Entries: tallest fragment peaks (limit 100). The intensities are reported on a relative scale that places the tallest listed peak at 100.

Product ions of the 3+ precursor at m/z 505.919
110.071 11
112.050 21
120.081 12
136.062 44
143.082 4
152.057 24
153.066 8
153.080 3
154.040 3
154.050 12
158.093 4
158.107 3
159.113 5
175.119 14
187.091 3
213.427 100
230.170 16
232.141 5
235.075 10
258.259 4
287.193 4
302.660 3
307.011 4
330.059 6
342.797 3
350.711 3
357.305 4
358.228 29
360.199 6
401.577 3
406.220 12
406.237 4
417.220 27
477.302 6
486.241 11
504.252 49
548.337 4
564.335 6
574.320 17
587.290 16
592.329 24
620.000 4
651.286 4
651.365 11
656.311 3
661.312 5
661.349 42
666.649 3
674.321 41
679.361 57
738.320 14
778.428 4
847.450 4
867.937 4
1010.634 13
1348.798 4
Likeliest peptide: (tmt)-GAFSSVSM(ox)SGGAGR (prob. 99%)
Mods: a TMT 6/10/11-plex tag on the N-terminus and oxidation on M8
Molecular formula: C59[13C]4H103N18[15N]O22S
Bond coverage: 11 of 13
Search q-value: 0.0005
Precursor neutral mass: 1514.735 Da
Residues whose order the peaks leave open: F3-S4, G11-A12
What each peak is: 175.119 is y1 | 232.141 is y2 | 360.199 is y4 | 417.220 is y5 | 504.252 is y6 | 651.286 is y7 | 738.320 is y8 | 287.193 is b1 | 358.228 is b2 | 592.329 is b4 | 679.361 is b5 | 778.428 is b6 | 158.093 is y1-NH3 | 486.241 is y6-H2O | 587.290 is y7-CH4SO | 674.321 is y8-CH4SO | 574.320 is b4-H2O | 661.349 is b5-H2O | 847.450 is b7-H2O | 477.302 is a3 | 564.335 is a4 | 651.365 is a5 | 235.075 is SM(ox) internal | 120.081 is imm(F) | 230.170 is whole tag

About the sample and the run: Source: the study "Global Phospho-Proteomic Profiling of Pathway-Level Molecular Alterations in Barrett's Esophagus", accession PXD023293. Sample: Homo sapiens. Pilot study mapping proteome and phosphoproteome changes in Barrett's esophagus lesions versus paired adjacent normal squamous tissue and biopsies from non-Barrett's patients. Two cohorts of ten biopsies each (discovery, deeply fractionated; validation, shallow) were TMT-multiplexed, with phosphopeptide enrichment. Experimental condition: material: esophageal biopsy; multiplexed: Barrett's esophagus, paired adjacent normal and non-Barrett's control biopsies. The sample was digested using trypsin. Acquired on Q Exactive HF-X. Processing: isotope clusters collapsed and converted to charge 1; other peaks left as measured.